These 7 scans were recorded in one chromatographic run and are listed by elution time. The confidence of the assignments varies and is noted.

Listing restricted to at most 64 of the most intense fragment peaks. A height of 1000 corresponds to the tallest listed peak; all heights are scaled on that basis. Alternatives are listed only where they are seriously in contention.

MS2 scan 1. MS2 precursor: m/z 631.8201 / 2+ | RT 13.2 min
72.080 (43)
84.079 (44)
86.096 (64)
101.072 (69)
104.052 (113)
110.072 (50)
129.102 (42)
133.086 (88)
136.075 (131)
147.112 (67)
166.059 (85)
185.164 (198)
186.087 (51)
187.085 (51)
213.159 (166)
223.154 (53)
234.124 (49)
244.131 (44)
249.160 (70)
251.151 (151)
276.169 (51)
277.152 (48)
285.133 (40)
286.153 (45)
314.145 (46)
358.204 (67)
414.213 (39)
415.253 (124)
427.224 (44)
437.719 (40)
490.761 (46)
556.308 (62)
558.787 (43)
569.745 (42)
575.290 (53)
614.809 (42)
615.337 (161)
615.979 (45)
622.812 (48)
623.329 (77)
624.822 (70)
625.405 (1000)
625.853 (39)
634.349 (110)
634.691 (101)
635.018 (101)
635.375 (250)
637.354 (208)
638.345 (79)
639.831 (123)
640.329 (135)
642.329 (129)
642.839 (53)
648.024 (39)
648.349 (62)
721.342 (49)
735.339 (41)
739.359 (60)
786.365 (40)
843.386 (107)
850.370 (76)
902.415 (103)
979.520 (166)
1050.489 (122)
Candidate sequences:
1. VITVDGNIC[+57.0215]SGK (toss-up, 60%)
Explained peaks:
72.080 (43) <immonium V>
84.079 (44) <unassigned>
86.096 (64) <immonium L/I>
101.072 (69) <unassigned>
104.052 (113) <unassigned>
110.072 (50) <unassigned>
129.102 (42) <y1-H2O>
133.086 (88) <unassigned>
136.075 (131) <unassigned>
147.112 (67) <y1>
166.059 (85) <unassigned>
185.164 (198) <a2>
186.087 (51) <unassigned>
187.085 (51) <unassigned>
213.159 (166) <b2>
223.154 (53) <unassigned>
234.124 (49) <unassigned>
244.131 (44) <unassigned>
249.160 (70) <unassigned>
251.151 (151) <unassigned>
276.169 (51) <unassigned>
277.152 (48) <unassigned>
285.133 (40) <unassigned>
286.153 (45) <unassigned>
314.145 (46) <unassigned>
358.204 (67) <unassigned>
414.213 (39) <unassigned>
415.253 (124) <unassigned>
427.224 (44) <unassigned>
437.719 (40) <unassigned>
490.761 (46) <unassigned>
556.308 (62) <unassigned>
558.787 (43) <unassigned>
569.745 (42) <unassigned>
575.290 (53) <unassigned>
614.809 (42) <unassigned>
615.337 (161) <unassigned>
615.979 (45) <unassigned>
622.812 (48) <prec-H2O^2+>
623.329 (77) <unassigned>
624.822 (70) <unassigned>
625.405 (1000) <unassigned>
625.853 (39) <unassigned>
634.349 (110) <unassigned>
634.691 (101) <unassigned>
635.018 (101) <unassigned>
635.375 (250) <unassigned>
637.354 (208) <unassigned>
638.345 (79) <unassigned>
639.831 (123) <unassigned>
640.329 (135) <unassigned>
642.329 (129) <unassigned>
642.839 (53) <unassigned>
648.024 (39) <unassigned>
648.349 (62) <unassigned>
721.342 (49) <unassigned>
735.339 (41) <y7>
739.359 (60) <unassigned>
786.365 (40) <unassigned>
843.386 (107) <unassigned>
850.370 (76) <y8>
902.415 (103) <unassigned>
979.520 (166) <unassigned>
1050.489 (122) <y10>

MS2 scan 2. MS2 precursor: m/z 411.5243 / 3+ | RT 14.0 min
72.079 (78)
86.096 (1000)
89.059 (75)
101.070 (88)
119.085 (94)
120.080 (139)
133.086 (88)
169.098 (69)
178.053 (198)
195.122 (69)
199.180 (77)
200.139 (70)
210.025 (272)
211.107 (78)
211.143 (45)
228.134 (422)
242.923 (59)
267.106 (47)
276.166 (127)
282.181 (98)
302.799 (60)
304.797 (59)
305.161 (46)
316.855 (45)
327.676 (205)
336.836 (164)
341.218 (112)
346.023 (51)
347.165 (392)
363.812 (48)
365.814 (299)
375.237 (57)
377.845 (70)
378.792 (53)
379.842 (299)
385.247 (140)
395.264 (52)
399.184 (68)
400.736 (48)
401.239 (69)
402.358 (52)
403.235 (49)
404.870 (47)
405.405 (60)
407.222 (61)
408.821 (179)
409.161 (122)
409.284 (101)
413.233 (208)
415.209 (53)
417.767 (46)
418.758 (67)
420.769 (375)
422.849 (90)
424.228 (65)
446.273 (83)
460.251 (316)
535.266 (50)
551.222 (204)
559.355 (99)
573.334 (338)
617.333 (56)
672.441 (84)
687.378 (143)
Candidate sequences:
1. GKWYFDC[+57.0215]TR (very likely, 90%)
Modified residues: carbamidomethylation on C7
Theoretical neutral mass: 1231.5444 Da
Precursor error: +5.4 ppm
Backbone bonds with an ion: 4 of 8
Protein match: Fibronectin type-II domain-containing protein (A0A3Q2I719)
Explained peaks:
72.079 (78) <unassigned>
86.096 (1000) <unassigned>
89.059 (75) <unassigned>
101.070 (88) <unassigned>
119.085 (94) <unassigned>
120.080 (139) <immonium F>
133.086 (88) <unassigned>
169.098 (69) <b2-NH3>
178.053 (198) <unassigned>
195.122 (69) <unassigned>
199.180 (77) <unassigned>
200.139 (70) <unassigned>
210.025 (272) <unassigned>
211.107 (78) <unassigned>
211.143 (45) <unassigned>
228.134 (422) <unassigned>
242.923 (59) <unassigned>
267.106 (47) <y4-H2O^2+>
276.166 (127) <y2>
282.181 (98) <unassigned>
302.799 (60) <unassigned>
304.797 (59) <unassigned>
305.161 (46) <unassigned>
316.855 (45) <unassigned>
327.676 (205) <unassigned>
336.836 (164) <unassigned>
341.218 (112) <unassigned>
346.023 (51) <unassigned>
347.165 (392) <unassigned>
363.812 (48) <unassigned>
365.814 (299) <unassigned>
375.237 (57) <unassigned>
377.845 (70) <unassigned>
378.792 (53) <unassigned>
379.842 (299) <unassigned>
385.247 (140) <unassigned>
395.264 (52) <unassigned>
399.184 (68) <b6^2+>
400.736 (48) <unassigned>
401.239 (69) <unassigned>
402.358 (52) <unassigned>
403.235 (49) <unassigned>
404.870 (47) <unassigned>
405.405 (60) <unassigned>
407.222 (61) <unassigned>
408.821 (179) <unassigned>
409.161 (122) <unassigned>
409.284 (101) <unassigned>
413.233 (208) <unassigned>
415.209 (53) <unassigned>
417.767 (46) <unassigned>
418.758 (67) <unassigned>
420.769 (375) <unassigned>
422.849 (90) <unassigned>
424.228 (65) <unassigned>
446.273 (83) <unassigned>
460.251 (316) <unassigned>
535.266 (50) <b4>
551.222 (204) <y4>
559.355 (99) <unassigned>
573.334 (338) <unassigned>
617.333 (56) <unassigned>
672.441 (84) <unassigned>
687.378 (143) <unassigned>

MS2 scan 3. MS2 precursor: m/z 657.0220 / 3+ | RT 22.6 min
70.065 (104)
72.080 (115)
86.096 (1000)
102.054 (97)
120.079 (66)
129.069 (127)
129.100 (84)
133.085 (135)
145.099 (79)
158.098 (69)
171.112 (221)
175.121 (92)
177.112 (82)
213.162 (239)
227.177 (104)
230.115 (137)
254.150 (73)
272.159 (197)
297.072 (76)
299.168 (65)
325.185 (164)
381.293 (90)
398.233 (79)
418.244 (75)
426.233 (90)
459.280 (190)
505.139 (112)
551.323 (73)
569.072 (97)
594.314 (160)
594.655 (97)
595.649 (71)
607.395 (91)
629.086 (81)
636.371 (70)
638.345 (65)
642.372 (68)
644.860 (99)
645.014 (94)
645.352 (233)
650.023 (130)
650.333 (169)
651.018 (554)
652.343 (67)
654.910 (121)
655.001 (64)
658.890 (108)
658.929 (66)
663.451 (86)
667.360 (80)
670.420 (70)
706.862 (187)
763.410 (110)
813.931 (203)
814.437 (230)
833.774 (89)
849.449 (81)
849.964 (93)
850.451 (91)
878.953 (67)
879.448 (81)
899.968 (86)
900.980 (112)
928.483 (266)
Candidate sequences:
1. LGTATLLEVSHGLC[+57.0215]TLQR (very likely, 90%)
Modified residues: carbamidomethylation on C14
Theoretical neutral mass: 1968.0462 Da
Precursor error: -1.1 ppm
Backbone bonds with an ion: 8 of 17
Protein match: Dynein axonemal intermediate chain 2 (DNAI2, A0A5F5PTE5)
Explained peaks:
70.065 (104) <unassigned>
72.080 (115) <immonium V>
86.096 (1000) <immonium L/I>
102.054 (97) <immonium E>
120.079 (66) <unassigned>
129.069 (127) <unassigned>
129.100 (84) <unassigned>
133.085 (135) <unassigned>
145.099 (79) <unassigned>
158.098 (69) <unassigned>
171.112 (221) <b2>
175.121 (92) <y1>
177.112 (82) <unassigned>
213.162 (239) <unassigned>
227.177 (104) <unassigned>
230.115 (137) <unassigned>
254.150 (73) <b3-H2O>
272.159 (197) <b3>
297.072 (76) <unassigned>
299.168 (65) <unassigned>
325.185 (164) <b4-H2O>
381.293 (90) <unassigned>
398.233 (79) <unassigned>
418.244 (75) <unassigned>
426.233 (90) <b5-H2O>
459.280 (190) <unassigned>
505.139 (112) <unassigned>
551.323 (73) <unassigned>
569.072 (97) <unassigned>
594.314 (160) <unassigned>
594.655 (97) <unassigned>
595.649 (71) <unassigned>
607.395 (91) <unassigned>
629.086 (81) <unassigned>
636.371 (70) <unassigned>
638.345 (65) <unassigned>
642.372 (68) <unassigned>
644.860 (99) <unassigned>
645.014 (94) <unassigned>
645.352 (233) <unassigned>
650.023 (130) <unassigned>
650.333 (169) <y11^2+>
651.018 (554) <prec-H2O^3+>
652.343 (67) <unassigned>
654.910 (121) <unassigned>
655.001 (64) <unassigned>
658.890 (108) <unassigned>
658.929 (66) <unassigned>
663.451 (86) <unassigned>
667.360 (80) <unassigned>
670.420 (70) <b7>
706.862 (187) <y12^2+>
763.410 (110) <y13^2+>
813.931 (203) <y14^2+>
814.437 (230) <y14^2+ M+1>
833.774 (89) <unassigned>
849.449 (81) <y15^2+>
849.964 (93) <unassigned>
850.451 (91) <unassigned>
878.953 (67) <unassigned>
879.448 (81) <unassigned>
899.968 (86) <y16^2+>
900.980 (112) <unassigned>
928.483 (266) <y17^2+>

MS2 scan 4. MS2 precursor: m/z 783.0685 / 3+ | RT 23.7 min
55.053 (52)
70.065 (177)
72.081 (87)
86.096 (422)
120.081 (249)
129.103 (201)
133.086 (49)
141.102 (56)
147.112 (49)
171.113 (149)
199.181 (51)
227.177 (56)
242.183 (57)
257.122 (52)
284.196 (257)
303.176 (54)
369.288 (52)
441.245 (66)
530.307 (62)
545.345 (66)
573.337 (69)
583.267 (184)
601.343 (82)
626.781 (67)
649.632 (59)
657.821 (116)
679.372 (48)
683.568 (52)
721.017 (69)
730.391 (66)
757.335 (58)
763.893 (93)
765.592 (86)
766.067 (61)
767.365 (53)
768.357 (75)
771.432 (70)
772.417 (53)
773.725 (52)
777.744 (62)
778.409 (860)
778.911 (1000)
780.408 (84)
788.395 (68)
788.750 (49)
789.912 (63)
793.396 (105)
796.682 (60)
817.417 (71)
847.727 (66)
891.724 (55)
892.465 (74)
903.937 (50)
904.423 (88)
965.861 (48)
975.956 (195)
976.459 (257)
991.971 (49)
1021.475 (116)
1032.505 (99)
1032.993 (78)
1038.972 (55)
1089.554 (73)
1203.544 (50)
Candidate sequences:
1. VALIGSPVDLTYSYDHLGDSPK (toss-up, 60%)
Explained peaks:
55.053 (52) <unassigned>
70.065 (177) <immonium P>
72.081 (87) <immonium V>
86.096 (422) <immonium L/I>
120.081 (249) <unassigned>
129.103 (201) <y1-H2O>
133.086 (49) <unassigned>
141.102 (56) <unassigned>
147.112 (49) <y1>
171.113 (149) <b2>
199.181 (51) <unassigned>
227.177 (56) <unassigned>
242.183 (57) <unassigned>
257.122 (52) <unassigned>
284.196 (257) <b3>
303.176 (54) <unassigned>
369.288 (52) <unassigned>
441.245 (66) <unassigned>
530.307 (62) <unassigned>
545.345 (66) <unassigned>
573.337 (69) <unassigned>
583.267 (184) <unassigned>
601.343 (82) <unassigned>
626.781 (67) <unassigned>
649.632 (59) <unassigned>
657.821 (116) <unassigned>
679.372 (48) <unassigned>
683.568 (52) <unassigned>
721.017 (69) <unassigned>
730.391 (66) <unassigned>
757.335 (58) <unassigned>
763.893 (93) <unassigned>
765.592 (86) <unassigned>
766.067 (61) <unassigned>
767.365 (53) <unassigned>
768.357 (75) <unassigned>
771.432 (70) <unassigned>
772.417 (53) <unassigned>
773.725 (52) <unassigned>
777.744 (62) <unassigned>
778.409 (860) <unassigned>
778.911 (1000) <unassigned>
780.408 (84) <unassigned>
788.395 (68) <unassigned>
788.750 (49) <unassigned>
789.912 (63) <unassigned>
793.396 (105) <unassigned>
796.682 (60) <unassigned>
817.417 (71) <unassigned>
847.727 (66) <unassigned>
891.724 (55) <unassigned>
892.465 (74) <unassigned>
903.937 (50) <y16^2+>
904.423 (88) <unassigned>
965.861 (48) <unassigned>
975.956 (195) <y18^2+>
976.459 (257) <y18^2+ M+1>
991.971 (49) <unassigned>
1021.475 (116) <unassigned>
1032.505 (99) <y19^2+>
1032.993 (78) <unassigned>
1038.972 (55) <unassigned>
1089.554 (73) <unassigned>
1203.544 (50) <unassigned>

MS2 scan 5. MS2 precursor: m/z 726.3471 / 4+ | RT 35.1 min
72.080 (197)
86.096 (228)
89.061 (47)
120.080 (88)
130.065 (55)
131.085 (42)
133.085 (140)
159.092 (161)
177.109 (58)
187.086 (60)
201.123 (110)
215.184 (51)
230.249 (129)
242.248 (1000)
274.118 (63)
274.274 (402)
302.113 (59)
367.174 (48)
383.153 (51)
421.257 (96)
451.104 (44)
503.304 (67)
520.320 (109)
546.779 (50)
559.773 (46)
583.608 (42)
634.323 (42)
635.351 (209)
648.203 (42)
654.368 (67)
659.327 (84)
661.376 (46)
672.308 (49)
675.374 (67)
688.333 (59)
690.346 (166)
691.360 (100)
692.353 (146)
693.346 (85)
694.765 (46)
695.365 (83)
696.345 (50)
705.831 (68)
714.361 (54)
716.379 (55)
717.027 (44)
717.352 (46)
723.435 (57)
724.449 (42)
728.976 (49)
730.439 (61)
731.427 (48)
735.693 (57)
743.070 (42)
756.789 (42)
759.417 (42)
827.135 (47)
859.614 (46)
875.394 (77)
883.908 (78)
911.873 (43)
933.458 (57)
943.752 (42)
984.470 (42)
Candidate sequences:
1. HGIIVDWDTVQDIWEYLFHQEMK (very likely, 90%)
Modified residues: none
Theoretical neutral mass: 2901.3796 Da
Precursor error: -7.0 ppm
Backbone bonds with an ion: 8 of 22
Protein match: Actin-like protein 7A (ACTL7A, F6R304)
Explained peaks:
72.080 (197) <immonium V>
86.096 (228) <immonium L/I>
89.061 (47) <unassigned>
120.080 (88) <immonium F>
130.065 (55) <unassigned>
131.085 (42) <unassigned>
133.085 (140) <unassigned>
159.092 (161) <immonium W>
177.109 (58) <unassigned>
187.086 (60) <unassigned>
201.123 (110) <unassigned>
215.184 (51) <unassigned>
230.249 (129) <unassigned>
242.248 (1000) <unassigned>
274.118 (63) <unassigned>
274.274 (402) <unassigned>
302.113 (59) <unassigned>
367.174 (48) <unassigned>
383.153 (51) <unassigned>
421.257 (96) <b4>
451.104 (44) <unassigned>
503.304 (67) <unassigned>
520.320 (109) <b5>
546.779 (50) <unassigned>
559.773 (46) <unassigned>
583.608 (42) <unassigned>
634.323 (42) <unassigned>
635.351 (209) <b6>
648.203 (42) <unassigned>
654.368 (67) <unassigned>
659.327 (84) <unassigned>
661.376 (46) <unassigned>
672.308 (49) <y5>
675.374 (67) <unassigned>
688.333 (59) <unassigned>
690.346 (166) <b12^2+>
691.360 (100) <unassigned>
692.353 (146) <unassigned>
693.346 (85) <unassigned>
694.765 (46) <unassigned>
695.365 (83) <unassigned>
696.345 (50) <unassigned>
705.831 (68) <y10^2+>
714.361 (54) <unassigned>
716.379 (55) <unassigned>
717.027 (44) <unassigned>
717.352 (46) <unassigned>
723.435 (57) <unassigned>
724.449 (42) <unassigned>
728.976 (49) <unassigned>
730.439 (61) <unassigned>
731.427 (48) <unassigned>
735.693 (57) <unassigned>
743.070 (42) <unassigned>
756.789 (42) <unassigned>
759.417 (42) <unassigned>
827.135 (47) <unassigned>
859.614 (46) <unassigned>
875.394 (77) <y13-NH3^2+>
883.908 (78) <y13^2+>
911.873 (43) <unassigned>
933.458 (57) <y14^2+>
943.752 (42) <unassigned>
984.470 (42) <unassigned>

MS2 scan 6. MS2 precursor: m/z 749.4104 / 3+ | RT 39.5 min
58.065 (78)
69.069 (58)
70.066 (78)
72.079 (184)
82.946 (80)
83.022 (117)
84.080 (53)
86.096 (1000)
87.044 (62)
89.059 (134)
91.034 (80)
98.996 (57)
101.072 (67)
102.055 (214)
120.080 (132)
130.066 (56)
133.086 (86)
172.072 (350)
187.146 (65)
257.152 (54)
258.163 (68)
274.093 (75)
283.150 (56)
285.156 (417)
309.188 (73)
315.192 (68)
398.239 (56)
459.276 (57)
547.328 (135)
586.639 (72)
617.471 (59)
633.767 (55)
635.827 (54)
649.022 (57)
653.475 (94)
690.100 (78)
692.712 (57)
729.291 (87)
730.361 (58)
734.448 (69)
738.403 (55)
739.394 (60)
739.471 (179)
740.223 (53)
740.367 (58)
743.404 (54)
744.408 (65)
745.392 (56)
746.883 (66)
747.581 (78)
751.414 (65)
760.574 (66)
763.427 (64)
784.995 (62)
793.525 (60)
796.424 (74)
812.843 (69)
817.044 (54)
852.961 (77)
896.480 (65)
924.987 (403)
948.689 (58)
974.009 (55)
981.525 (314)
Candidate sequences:
1. GNILGSLVTHIYDEVFELVK (very likely, 90%)
Modified residues: none
Theoretical neutral mass: 2245.1994 Da
Precursor error: +4.4 ppm
Backbone bonds with an ion: 8 of 19
Protein match: Dynein axonemal heavy chain 17 (DNAH17, A0A9L0S2Z6)
Explained peaks:
58.065 (78) <unassigned>
69.069 (58) <unassigned>
70.066 (78) <unassigned>
72.079 (184) <immonium V>
82.946 (80) <unassigned>
83.022 (117) <unassigned>
84.080 (53) <immonium K-NH3>
86.096 (1000) <immonium L/I>
87.044 (62) <unassigned>
89.059 (134) <unassigned>
91.034 (80) <unassigned>
98.996 (57) <unassigned>
101.072 (67) <unassigned>
102.055 (214) <immonium E>
120.080 (132) <immonium F>
130.066 (56) <unassigned>
133.086 (86) <unassigned>
172.072 (350) <b2>
187.146 (65) <unassigned>
257.152 (54) <unassigned>
258.163 (68) <unassigned>
274.093 (75) <unassigned>
283.150 (56) <unassigned>
285.156 (417) <b3>
309.188 (73) <y5-H2O^2+>
315.192 (68) <unassigned>
398.239 (56) <b4>
459.276 (57) <unassigned>
547.328 (135) <unassigned>
586.639 (72) <unassigned>
617.471 (59) <unassigned>
633.767 (55) <unassigned>
635.827 (54) <unassigned>
649.022 (57) <unassigned>
653.475 (94) <unassigned>
690.100 (78) <unassigned>
692.712 (57) <unassigned>
729.291 (87) <unassigned>
730.361 (58) <unassigned>
734.448 (69) <y6>
738.403 (55) <unassigned>
739.394 (60) <unassigned>
739.471 (179) <unassigned>
740.223 (53) <unassigned>
740.367 (58) <unassigned>
743.404 (54) <prec-H2O^3+>
744.408 (65) <unassigned>
745.392 (56) <unassigned>
746.883 (66) <y12^2+>
747.581 (78) <unassigned>
751.414 (65) <unassigned>
760.574 (66) <unassigned>
763.427 (64) <unassigned>
784.995 (62) <unassigned>
793.525 (60) <unassigned>
796.424 (74) <y13^2+>
812.843 (69) <unassigned>
817.044 (54) <unassigned>
852.961 (77) <y14^2+>
896.480 (65) <y15^2+>
924.987 (403) <y16^2+>
948.689 (58) <unassigned>
974.009 (55) <unassigned>
981.525 (314) <y17^2+>

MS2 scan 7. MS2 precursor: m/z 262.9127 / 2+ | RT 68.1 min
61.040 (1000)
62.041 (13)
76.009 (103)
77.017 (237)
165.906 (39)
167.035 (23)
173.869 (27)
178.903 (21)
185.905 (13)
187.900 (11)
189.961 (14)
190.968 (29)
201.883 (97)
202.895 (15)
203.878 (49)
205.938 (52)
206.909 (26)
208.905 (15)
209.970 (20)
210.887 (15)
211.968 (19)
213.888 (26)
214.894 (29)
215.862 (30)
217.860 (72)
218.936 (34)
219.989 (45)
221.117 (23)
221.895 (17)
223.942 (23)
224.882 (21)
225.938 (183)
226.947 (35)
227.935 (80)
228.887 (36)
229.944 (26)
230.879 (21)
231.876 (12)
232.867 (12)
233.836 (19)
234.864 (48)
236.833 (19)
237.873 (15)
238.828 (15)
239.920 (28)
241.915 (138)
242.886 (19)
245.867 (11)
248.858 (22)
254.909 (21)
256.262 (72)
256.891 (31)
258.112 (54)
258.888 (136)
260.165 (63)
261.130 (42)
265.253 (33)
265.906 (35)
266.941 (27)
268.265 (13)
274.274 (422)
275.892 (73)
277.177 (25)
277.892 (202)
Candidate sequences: none found

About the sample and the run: The sample comes from Equus caballus. The study examines how cryopreservation changes the proteome of stallion spermatozoa. It uses a split-sample design: each ejaculate was divided into a fresh aliquot and a frozen-thawed aliquot. Samples were pooled per stallion before LC-MS/MS proteomics. Colloid-centrifuged sperm washed in PBS, lysed in urea/thiourea/C7Bz0 buffer, reduced with DTT, alkylated with IAA, trypsin digested; Agilent 1290 UHPLC on AdvanceBio Peptide Mapping column, Agilent 6550 Q-TOF, positive ESI, auto MS/MS. Recorded for this sample: material: spermatozoa; method: UHPLC-Q-TOF MS/MS, positive mode. Digestion was done with trypsin. These are CID spectra.